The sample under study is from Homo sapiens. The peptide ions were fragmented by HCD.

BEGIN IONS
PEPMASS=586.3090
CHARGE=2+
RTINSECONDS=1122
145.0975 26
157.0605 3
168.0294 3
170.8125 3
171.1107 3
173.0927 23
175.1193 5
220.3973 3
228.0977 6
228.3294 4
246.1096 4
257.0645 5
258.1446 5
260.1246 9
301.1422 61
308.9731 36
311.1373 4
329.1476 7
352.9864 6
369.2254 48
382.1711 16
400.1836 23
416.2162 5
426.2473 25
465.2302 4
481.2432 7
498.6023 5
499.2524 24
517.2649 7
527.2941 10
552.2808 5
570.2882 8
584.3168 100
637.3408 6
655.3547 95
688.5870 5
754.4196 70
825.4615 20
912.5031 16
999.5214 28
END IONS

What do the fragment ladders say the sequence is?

At charge 2+, a precursor m/z of 586.3090 gives a neutral mass of 1170.603 Da.

y series, reading in from the C-terminus, initial value water plus a proton (19.018):
y1 175.1193: +156.1015 = R
y3 369.2254: +194.1061 = a mass that would fit P + P
y4 426.2473: +57.0219 = G
y5 527.2941: +101.0468 = T
y6 584.3168: +57.0227 = G
y7 655.3547: +71.0379 = A
y8 754.4196: +99.0649 = V
y9 825.4615: +71.0419 = A
y11 999.5214: +174.0599 = a mass that would fit S + S
End of the y ladder to MH+: 172.09 = tentatively A + T, order unknown

b ladder, read from the N-terminal end, beginning with a proton (1.007):
b2 173.0927: +172.0854 = tentatively A + T, order unknown
b3 260.1246: +87.0319 = S
b 517.2649: +257.1403 = tentatively E + K, or R + T, order unknown

b 260.1246 plus y 825.4615 differs from the neutral mass plus two protons by 87.03 = S

These steps get as far as <gap 172.0854>SSAVAGTG<gap 194.1061>R, leaving the gaps open.

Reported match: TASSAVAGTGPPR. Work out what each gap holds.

TA accounts for the 172.0854 gap (calc. 172.085).
PP accounts for the 194.1061 gap (calc. 194.106).
Peptide mass: 1170.599 Da (calculated).

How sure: high, 99%
Identified fragments: y(1)+ = 175.1193, y(3)+ = 369.2254, y(4)+ = 426.2473, y(5)+ = 527.2941, y(6)+ = 584.3168, y(7)+ = 655.3547, y(8)+ = 754.4196, y(9)+ = 825.4615, y(11)+ = 999.5214, b(2)+ = 173.0927, b(3)+ = 260.1246, b(6)+ = 517.2649, y(7)-H2O+ = 637.3408, b(4)-H2O+ = 329.1476, b(5)-H2O+ = 400.1836, b(6)-H2O+ = 499.2524, b(7)-H2O+ = 570.2882, a(2)+ = 145.0975, internal-ASS-H2O = 228.0977, internal-ASS = 246.1096, internal-SAV = 258.1446